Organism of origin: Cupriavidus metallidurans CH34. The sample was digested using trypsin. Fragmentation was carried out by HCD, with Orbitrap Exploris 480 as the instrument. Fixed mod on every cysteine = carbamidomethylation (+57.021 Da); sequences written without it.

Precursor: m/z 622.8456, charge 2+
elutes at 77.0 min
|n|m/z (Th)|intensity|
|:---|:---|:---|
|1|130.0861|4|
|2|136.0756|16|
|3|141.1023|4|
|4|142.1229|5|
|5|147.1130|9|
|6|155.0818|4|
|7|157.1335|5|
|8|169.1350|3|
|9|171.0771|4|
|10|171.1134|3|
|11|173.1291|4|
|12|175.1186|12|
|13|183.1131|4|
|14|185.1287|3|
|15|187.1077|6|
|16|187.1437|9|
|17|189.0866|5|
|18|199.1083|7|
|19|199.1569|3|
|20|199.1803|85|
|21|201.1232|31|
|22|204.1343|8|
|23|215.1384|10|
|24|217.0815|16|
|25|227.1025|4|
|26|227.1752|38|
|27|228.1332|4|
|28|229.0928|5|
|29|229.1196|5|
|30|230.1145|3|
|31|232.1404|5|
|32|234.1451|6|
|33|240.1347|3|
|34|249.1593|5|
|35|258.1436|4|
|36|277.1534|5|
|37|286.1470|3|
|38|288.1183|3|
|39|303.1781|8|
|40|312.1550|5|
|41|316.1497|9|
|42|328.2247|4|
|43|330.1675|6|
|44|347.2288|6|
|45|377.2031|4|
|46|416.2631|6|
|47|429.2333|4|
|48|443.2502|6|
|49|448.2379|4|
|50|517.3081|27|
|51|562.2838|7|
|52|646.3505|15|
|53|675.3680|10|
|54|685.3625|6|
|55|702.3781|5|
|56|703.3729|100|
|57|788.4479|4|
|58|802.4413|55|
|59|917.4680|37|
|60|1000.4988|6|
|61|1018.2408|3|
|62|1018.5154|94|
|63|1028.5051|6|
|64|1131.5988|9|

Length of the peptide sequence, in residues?
Residue count: 12.

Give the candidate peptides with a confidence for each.
LLTDVGETLAGR (prob. 99%)

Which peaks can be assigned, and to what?
157.1335	int LA-28
175.1186	y1
185.1287	int LA
187.1437	int LT-28
189.0866	int TD-28
199.1803	a2
215.1384	int LT
217.0815	int TD
227.1752	b2
232.1404	y2
286.1470	y3-17
288.1183	int GET
303.1781	y3
312.1550	int LTD-18
316.1497	int TDV
328.2247	b3
330.1675	int LTD
416.2631	y4
429.2333	int LTDV
443.2502	b4
517.3081	y5
646.3505	y6
685.3625	y7-18
703.3729	y7
802.4413	y8
917.4680	y9
1000.4988	y10-18
1018.5154	y10
1131.5988	y11

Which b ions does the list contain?
b2, b3 and b4.

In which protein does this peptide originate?
Molybdopterin-synthase adenylyltransferase (moeB, Q1LRU1), residues 210 to 221.

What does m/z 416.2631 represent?
Ion: y4. m/z: 416.2631. Corresponds to the last 4 residues (LAGR), charge 1+.